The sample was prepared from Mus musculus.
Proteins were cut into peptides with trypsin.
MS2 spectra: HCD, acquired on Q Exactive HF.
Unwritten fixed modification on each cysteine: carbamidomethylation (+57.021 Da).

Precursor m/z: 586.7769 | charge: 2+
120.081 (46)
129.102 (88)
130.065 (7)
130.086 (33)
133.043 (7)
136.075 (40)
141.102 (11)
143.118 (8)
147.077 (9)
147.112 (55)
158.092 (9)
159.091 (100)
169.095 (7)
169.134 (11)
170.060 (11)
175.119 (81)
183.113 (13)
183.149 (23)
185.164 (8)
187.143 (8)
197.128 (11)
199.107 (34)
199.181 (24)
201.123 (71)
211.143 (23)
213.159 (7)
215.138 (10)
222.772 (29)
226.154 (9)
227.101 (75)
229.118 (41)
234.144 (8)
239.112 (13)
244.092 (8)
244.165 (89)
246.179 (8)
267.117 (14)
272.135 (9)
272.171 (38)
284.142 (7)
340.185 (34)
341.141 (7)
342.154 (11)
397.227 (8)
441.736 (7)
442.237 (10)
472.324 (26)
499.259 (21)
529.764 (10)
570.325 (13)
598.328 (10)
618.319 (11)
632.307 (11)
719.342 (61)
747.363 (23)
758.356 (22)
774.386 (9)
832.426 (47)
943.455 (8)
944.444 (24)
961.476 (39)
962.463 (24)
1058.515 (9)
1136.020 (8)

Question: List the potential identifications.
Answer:
  EVWCVGTHGK | almost certain

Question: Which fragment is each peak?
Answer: 129.102 (y1-H2O), 130.086 (y1-NH3), 133.043 (immonium C(cam)), 147.112 (y1), 159.091 (immonium W), 201.123 (a2), 229.118 (b2), 442.237 (y4), 499.259 (y5), 598.328 (y6), 758.356 (y7), 944.444 (y8)

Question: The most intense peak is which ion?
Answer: m/z 159.091 = immonium W; the immonium ion of tryptophan.

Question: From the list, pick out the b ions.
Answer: b2.

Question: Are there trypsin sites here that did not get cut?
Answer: No missed cleavages.

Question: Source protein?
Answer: E3 ubiquitin-protein ligase TRIM41 (Trim41, Q5NCC3), residues 548 to 557.